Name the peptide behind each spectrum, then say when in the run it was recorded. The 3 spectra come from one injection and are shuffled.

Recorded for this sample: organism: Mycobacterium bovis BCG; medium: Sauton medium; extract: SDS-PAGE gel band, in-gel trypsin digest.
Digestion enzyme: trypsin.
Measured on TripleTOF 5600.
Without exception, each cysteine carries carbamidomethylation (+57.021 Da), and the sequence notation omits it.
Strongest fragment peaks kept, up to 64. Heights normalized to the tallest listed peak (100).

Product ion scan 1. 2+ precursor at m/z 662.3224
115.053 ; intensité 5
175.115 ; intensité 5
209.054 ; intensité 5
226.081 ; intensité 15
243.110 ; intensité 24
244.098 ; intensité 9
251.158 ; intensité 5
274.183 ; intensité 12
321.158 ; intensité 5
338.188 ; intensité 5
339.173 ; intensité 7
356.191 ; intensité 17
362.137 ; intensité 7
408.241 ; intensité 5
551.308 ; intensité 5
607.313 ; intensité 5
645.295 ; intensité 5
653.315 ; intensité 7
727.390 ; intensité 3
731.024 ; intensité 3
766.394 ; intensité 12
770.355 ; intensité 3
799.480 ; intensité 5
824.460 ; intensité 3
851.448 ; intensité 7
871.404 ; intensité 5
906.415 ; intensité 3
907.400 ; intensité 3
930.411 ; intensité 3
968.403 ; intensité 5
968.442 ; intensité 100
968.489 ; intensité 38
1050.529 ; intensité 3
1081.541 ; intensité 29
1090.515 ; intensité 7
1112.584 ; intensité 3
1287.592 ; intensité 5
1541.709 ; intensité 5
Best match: NQLPTM(+31.99)FADVR
Probability correct: 0.90
Peak labels:
115.053 ; intensité 5 none
175.115 ; intensité 5 y1
209.054 ; intensité 5 none
226.081 ; intensité 15 b2-NH3
243.110 ; intensité 24 b2
244.098 ; intensité 9 none
251.158 ; intensité 5 none
274.183 ; intensité 12 y2
321.158 ; intensité 5 none
338.188 ; intensité 5 b3-H2O
339.173 ; intensité 7 b3-NH3
356.191 ; intensité 17 b3
362.137 ; intensité 7 internal PTM(+31.99)
408.241 ; intensité 5 none
551.308 ; intensité 5 none
607.313 ; intensité 5 y5
645.295 ; intensité 5 none
653.315 ; intensité 7 precursor-H2O++
727.390 ; intensité 3 none
731.024 ; intensité 3 none
766.394 ; intensité 12 none
770.355 ; intensité 3 y6
799.480 ; intensité 5 none
824.460 ; intensité 3 none
851.448 ; intensité 7 none
871.404 ; intensité 5 y7
906.415 ; intensité 3 none
907.400 ; intensité 3 none
930.411 ; intensité 3 none
968.403 ; intensité 5 none
968.442 ; intensité 100 y8
968.489 ; intensité 38 none
1050.529 ; intensité 3 none
1081.541 ; intensité 29 y9
1090.515 ; intensité 7 none
1112.584 ; intensité 3 none
1287.592 ; intensité 5 none
1541.709 ; intensité 5 none
RT: 19.1 min

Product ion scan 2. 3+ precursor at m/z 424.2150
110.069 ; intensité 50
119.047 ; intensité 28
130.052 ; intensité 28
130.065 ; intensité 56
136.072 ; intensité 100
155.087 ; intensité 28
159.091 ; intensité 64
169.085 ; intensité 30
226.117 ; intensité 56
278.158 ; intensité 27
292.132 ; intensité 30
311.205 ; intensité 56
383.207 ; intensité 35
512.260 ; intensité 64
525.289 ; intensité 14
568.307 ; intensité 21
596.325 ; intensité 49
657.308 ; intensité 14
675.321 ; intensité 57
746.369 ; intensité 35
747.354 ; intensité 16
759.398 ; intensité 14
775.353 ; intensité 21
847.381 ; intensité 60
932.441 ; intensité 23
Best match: PAGIWAYEAHR
Probability correct: 0.99
Peak labels:
110.069 ; intensité 50 imm(H)
119.047 ; intensité 28 none
130.052 ; intensité 28 none
130.065 ; intensité 56 none
136.072 ; intensité 100 none
155.087 ; intensité 28 none
159.091 ; intensité 64 imm(W)
169.085 ; intensité 30 none
226.117 ; intensité 56 b3
278.158 ; intensité 27 none
292.132 ; intensité 30 none
311.205 ; intensité 56 none
383.207 ; intensité 35 y3
512.260 ; intensité 64 y4
525.289 ; intensité 14 b5
568.307 ; intensité 21 none
596.325 ; intensité 49 b6
657.308 ; intensité 14 y5-H2O
675.321 ; intensité 57 y5
746.369 ; intensité 35 y6
747.354 ; intensité 16 none
759.398 ; intensité 14 b7
775.353 ; intensité 21 none
847.381 ; intensité 60 none
932.441 ; intensité 23 y7
RT: 17.7 min

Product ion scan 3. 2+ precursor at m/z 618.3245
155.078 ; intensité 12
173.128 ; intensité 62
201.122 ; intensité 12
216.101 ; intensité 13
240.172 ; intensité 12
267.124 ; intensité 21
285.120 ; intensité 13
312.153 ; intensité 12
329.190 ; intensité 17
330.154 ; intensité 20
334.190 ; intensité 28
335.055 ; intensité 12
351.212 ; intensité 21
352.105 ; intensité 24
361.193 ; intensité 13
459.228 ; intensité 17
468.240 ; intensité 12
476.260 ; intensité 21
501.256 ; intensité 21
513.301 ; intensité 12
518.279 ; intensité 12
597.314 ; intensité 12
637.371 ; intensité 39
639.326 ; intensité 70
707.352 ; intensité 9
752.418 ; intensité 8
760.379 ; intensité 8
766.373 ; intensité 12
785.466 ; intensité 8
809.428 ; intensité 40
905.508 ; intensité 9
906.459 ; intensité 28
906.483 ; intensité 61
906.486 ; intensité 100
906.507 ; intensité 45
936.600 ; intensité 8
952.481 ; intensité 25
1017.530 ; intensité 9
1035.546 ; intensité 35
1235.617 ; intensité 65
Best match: SIEPGIYFPGR
Probability correct: 0.99
Peak labels:
155.078 ; intensité 12 internal PG
173.128 ; intensité 62 a2
201.122 ; intensité 12 b2
216.101 ; intensité 13 none
240.172 ; intensité 12 none
267.124 ; intensité 21 none
285.120 ; intensité 13 none
312.153 ; intensité 12 b3-H2O
329.190 ; intensité 17 y3
330.154 ; intensité 20 b3
334.190 ; intensité 28 none
335.055 ; intensité 12 none
351.212 ; intensité 21 none
352.105 ; intensité 24 none
361.193 ; intensité 13 none
459.228 ; intensité 17 y4-NH3
468.240 ; intensité 12 none
476.260 ; intensité 21 y4
501.256 ; intensité 21 none
513.301 ; intensité 12 none
518.279 ; intensité 12 y9++
597.314 ; intensité 12 b6
637.371 ; intensité 39 none
639.326 ; intensité 70 y5
707.352 ; intensité 9 none
752.418 ; intensité 8 y6
760.379 ; intensité 8 b7
766.373 ; intensité 12 none
785.466 ; intensité 8 none
809.428 ; intensité 40 y7
905.508 ; intensité 9 none
906.459 ; intensité 28 none
906.483 ; intensité 61 y8
906.486 ; intensité 100 none
906.507 ; intensité 45 none
936.600 ; intensité 8 none
952.481 ; intensité 25 none
1017.530 ; intensité 9 y9-H2O
1035.546 ; intensité 35 y9
1235.617 ; intensité 65 none
RT: 20.7 min